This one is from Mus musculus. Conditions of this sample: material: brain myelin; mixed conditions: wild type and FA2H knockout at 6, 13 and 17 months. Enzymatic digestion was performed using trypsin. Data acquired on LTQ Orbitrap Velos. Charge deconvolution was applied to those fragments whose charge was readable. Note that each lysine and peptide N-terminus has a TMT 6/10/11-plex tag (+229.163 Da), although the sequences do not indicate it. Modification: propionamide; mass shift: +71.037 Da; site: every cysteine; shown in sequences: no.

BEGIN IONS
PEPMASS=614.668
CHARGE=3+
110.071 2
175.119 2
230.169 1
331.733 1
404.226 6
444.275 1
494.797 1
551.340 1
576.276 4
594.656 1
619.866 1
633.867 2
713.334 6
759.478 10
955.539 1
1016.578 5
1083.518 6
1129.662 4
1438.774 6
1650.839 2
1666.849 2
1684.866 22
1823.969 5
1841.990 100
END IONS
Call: KGDQELHGDQTR
Estimated probability: 0.99
Chemical formula: C71[13C]8H130N22[15N]2O26
Calculated mass: 1840.9797 Da
Cleavages seen: 7 of 11
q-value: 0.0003
Species: Mus musculus
Explained peaks: 175.119 [y(1)] | 404.226 [y(3)] | 576.276 [y(5)] | 713.334 [y(6)] | 1083.518 [y(9)] | 759.478 [b(3)] | 444.275 [b(4)++] | 1016.578 [b(5)] | 1129.662 [b(6)] | 633.867 [b(7)++] | 1438.774 [b(9)] | 1650.839 [b(11)-NH3] | 1841.990 [prec] | 110.071 [Imm-H] | 230.169 [whole tag]